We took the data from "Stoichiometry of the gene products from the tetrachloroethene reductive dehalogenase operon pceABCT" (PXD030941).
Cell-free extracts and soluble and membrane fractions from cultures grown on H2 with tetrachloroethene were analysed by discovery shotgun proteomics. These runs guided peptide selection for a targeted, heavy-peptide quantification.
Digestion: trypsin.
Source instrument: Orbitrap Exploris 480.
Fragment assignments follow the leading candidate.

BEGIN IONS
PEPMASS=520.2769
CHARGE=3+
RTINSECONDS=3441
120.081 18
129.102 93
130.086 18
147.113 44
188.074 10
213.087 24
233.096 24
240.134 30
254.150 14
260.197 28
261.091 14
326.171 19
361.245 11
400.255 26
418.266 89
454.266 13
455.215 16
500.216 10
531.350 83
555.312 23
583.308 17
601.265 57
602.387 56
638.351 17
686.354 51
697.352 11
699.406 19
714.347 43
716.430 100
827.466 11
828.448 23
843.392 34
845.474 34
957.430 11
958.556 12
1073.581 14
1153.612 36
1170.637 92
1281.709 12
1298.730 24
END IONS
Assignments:
129.10,y1-H2O
130.09,y1-NH3
147.11,y1
213.09,PD internal
233.10,a2
260.20,y2
261.09,b2
326.17,PDI internal
361.25,y3
400.26,y4-H2O
418.27,y4
454.27,KPDI internal
455.22,PDIE internal
531.35,y5
601.27,b5
602.39,y6
686.35,a6
699.41,y7-NH3
714.35,b6
716.43,y7
827.47,y8-H2O
828.45,y8-NH3
843.39,b7
845.47,y8
957.43,b8
958.56,y9
1073.58,y10
1153.61,y11-NH3
1170.64,y11
1281.71,y12-NH3
1298.73,y12
Top candidate: MEKPDIENALGTIK
Certainty: 0.99
Formula: C67H115N17O23S
Mass error: +1.0 ppm
Intensity explained: 88%
Order not shown by the fragments: M1-E2